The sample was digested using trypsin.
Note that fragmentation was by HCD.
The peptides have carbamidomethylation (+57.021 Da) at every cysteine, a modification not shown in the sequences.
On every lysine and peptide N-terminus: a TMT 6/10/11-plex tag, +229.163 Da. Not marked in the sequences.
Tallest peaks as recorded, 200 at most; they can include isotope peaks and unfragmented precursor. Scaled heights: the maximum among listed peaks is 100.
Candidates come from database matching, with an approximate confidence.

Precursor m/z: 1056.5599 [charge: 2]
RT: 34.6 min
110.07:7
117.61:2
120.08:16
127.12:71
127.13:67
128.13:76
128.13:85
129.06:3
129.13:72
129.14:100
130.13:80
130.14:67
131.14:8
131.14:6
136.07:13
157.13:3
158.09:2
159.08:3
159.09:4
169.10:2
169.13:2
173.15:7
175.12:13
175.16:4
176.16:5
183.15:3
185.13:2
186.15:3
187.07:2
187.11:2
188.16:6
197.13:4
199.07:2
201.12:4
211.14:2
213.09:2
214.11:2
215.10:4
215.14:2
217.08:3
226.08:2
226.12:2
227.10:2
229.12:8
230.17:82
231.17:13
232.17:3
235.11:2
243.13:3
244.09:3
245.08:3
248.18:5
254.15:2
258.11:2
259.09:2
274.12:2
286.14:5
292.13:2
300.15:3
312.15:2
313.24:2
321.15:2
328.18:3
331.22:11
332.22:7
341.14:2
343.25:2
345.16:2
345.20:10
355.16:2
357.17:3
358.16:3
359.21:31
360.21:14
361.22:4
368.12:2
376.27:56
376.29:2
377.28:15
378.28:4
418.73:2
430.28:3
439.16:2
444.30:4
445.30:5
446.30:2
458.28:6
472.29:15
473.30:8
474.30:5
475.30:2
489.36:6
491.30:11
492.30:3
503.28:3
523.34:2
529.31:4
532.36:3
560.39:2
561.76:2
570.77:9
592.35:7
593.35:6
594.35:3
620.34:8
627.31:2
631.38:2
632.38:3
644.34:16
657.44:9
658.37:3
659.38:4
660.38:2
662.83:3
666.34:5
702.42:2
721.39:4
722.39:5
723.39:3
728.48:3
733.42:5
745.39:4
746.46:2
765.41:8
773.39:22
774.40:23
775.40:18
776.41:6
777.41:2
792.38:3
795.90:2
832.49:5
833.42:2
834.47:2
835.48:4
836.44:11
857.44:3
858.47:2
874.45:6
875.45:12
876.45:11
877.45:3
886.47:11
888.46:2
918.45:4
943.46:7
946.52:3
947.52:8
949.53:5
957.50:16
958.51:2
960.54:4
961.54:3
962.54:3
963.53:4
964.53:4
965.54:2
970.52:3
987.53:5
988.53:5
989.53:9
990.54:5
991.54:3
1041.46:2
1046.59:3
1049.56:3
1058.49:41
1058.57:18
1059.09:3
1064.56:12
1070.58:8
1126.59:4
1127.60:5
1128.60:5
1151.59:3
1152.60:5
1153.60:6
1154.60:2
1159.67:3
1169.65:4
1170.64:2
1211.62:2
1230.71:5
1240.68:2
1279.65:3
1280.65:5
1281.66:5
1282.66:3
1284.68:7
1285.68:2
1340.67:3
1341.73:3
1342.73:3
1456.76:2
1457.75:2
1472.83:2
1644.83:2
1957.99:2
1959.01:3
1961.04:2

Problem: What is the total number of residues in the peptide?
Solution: Residue count: 13.

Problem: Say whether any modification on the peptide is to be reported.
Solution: No reportable modification.

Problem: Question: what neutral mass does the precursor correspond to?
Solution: (m/z − 1.00728) × 2 = 2111.105 Da.

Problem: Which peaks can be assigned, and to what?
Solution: 376.27 is y1 +K, 491.30 is y2 +D, 592.35 is y3 +T, 721.39 is y4 +E, 834.47 is y5 +L, 962.54 is y6 +Q, 359.21 is b1 +E, 472.29 is b2 +L, 658.37 is b3 +W, 874.45 is b5 +DT, 987.53 is b6 +L, 331.22 is a1, 444.30 is a2, 136.07 is Imm-Y, 159.09 is Imm-W, 230.17 is intact tag, 127.12 is reporter, 127.13 is reporter, 128.13 is reporter, 128.13 is reporter, 129.13 is reporter, 129.14 is reporter, 130.13 is reporter, 130.14 is reporter, 131.14 is reporter, 131.14 is reporter, 231.17 is intact tag isotope, 232.17 is intact tag 2nd isotope, 360.21 is b1 isotope, 361.22 is b1 2nd isotope, 377.28 is y1 isotope, 378.28 is y1 2nd isotope, 473.30 is b2 isotope, 474.30 is b2 2nd isotope, 475.30 is b2 3rd isotope, 492.30 is y2 isotope, 988.53 is b6 isotope

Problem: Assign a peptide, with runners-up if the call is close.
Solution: ELWDTLYQLETDK
Match confidence: 0.99

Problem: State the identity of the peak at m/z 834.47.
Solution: At m/z 834.47: y5, corresponding to the last 5 residues (LETDK), charge 1+.

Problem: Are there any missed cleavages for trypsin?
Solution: Zero missed sites.